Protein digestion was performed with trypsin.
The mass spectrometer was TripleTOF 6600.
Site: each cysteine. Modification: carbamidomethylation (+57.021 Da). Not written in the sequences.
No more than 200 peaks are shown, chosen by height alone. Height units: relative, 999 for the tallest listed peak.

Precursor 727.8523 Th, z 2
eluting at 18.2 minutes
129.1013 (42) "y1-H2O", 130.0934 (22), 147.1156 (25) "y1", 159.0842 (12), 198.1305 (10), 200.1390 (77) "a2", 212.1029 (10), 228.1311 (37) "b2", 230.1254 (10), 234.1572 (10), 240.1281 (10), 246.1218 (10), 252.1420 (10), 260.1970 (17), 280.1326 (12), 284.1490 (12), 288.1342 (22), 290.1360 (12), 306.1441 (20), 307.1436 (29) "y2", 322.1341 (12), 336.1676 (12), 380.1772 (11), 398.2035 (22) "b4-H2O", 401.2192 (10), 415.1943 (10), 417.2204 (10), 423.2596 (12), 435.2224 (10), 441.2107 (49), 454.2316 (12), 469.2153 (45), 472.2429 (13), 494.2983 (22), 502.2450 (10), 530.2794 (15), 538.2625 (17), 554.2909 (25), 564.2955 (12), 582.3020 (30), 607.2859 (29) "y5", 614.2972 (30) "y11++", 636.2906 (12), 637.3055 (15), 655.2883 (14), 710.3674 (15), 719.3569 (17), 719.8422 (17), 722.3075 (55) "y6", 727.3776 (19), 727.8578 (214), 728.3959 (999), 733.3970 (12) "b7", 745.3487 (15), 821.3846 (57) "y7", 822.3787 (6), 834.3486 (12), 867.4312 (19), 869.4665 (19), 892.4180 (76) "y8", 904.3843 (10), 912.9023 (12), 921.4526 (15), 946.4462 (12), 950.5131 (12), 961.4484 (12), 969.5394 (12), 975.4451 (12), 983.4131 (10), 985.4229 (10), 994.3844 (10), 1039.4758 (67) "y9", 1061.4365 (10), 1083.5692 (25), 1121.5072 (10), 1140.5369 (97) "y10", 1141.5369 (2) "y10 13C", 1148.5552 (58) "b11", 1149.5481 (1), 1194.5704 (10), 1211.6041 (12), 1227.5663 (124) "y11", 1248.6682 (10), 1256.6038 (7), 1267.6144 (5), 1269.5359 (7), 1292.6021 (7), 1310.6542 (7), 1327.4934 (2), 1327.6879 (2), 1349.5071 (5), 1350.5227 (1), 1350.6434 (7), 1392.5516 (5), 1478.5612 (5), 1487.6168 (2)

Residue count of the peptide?
Peptide length = 13 residues.

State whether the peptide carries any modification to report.
No modification to report.

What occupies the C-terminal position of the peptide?
K = lysine.

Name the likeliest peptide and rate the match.
NLSTFAVDGKDCK, 99%

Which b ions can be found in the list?
b2, b7 and b11.

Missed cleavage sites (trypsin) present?
Yes, 1: after K10.